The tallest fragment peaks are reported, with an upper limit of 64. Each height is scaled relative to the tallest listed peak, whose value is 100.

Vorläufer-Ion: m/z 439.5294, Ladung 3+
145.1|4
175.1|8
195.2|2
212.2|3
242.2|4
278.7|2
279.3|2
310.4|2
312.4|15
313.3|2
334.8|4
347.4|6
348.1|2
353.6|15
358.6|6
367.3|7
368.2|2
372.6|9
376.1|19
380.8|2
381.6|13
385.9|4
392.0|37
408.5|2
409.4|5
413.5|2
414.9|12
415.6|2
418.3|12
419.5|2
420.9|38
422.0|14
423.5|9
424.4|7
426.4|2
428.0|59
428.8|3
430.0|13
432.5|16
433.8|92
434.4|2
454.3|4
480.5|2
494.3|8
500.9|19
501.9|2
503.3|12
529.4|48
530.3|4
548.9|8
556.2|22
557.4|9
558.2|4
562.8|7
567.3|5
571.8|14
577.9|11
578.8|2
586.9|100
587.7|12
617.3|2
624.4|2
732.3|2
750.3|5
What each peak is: {"145.1": "b(2)", "175.1": "y(1)", "376.1": "y(6)++", "381.6": "b(8)++ or b(11)+++", "392.0": "y(10)+++", "420.9": "y(11)+++", "432.5": "y(7)++", "433.8": "parent-H2O+++", "454.3": "b(5)", "494.3": "b(10)-H2O++", "500.9": "y(8)++", "503.3": "b(10)++", "529.4": "y(9)++", "556.2": "y(4)", "557.4": "y(4) iso1", "567.3": "b(6)", "571.8": "b(11)++", "577.9": "y(10)-H2O++", "586.9": "y(10)++", "750.3": "y(6)"}
Best hit: GSDGHIGHDEHR
Chance of being right: 99%
Runners-up: n/a
Error: +0.8 ppm; Intensity explained: 63%; Bond coverage: 9 of 11; Protein: Uncharacterized protein (BEMITA_LOCUS13451, A0A9P0AID0); Location: 76-87; Measured neutral mass: 1315.566 Da; Order not shown by the fragments: G7-H8, D9-E10

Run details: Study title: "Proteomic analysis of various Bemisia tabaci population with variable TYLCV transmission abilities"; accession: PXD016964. The biological source of the sample is Bemisia tabaci. The sample: material: whole adult insects; medium: cotton seedlings. Cleaved with trypsin. Spectra from LTQ Orbitrap Velos. MS2 resolution: low (0.5 m/z tolerance).